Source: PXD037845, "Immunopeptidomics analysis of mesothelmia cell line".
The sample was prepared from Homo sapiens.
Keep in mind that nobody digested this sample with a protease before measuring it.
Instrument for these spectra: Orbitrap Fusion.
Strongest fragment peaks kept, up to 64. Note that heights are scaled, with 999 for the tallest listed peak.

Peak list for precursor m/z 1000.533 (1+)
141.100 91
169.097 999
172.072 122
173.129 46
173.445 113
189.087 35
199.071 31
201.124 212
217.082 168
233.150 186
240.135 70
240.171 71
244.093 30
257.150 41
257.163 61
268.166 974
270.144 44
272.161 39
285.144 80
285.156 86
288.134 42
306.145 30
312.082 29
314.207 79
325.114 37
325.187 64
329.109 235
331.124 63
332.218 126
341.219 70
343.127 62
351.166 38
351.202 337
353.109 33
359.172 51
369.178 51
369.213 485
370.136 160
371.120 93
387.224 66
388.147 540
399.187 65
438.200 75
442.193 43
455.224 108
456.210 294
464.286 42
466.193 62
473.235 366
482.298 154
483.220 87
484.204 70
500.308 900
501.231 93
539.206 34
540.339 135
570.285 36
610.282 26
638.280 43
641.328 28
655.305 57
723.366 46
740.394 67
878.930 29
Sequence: SENGIPAVTI (prob. 99%)
Elemental formula: C43H73N11O16; Theoretical neutral mass: 999.5237 Da; Protein match: Laminin subunit beta-2 (LAMB2, P55268); Position in protein: 126-135; Organism: Homo sapiens; Precursor neutral mass: 999.526 Da
Peaks accounted for:
189.087  a2
217.082  b2
233.150  y2
268.166  internal GIP
272.161  internal AVT
285.156  internal NGI
314.207  y3-H2O
331.124  b3
332.218  y3
369.213  internal PAVT
388.147  b4
473.235  a5
482.298  y5-H2O
483.220  b5-H2O
484.204  b5-NH3
500.308  y5
501.231  b5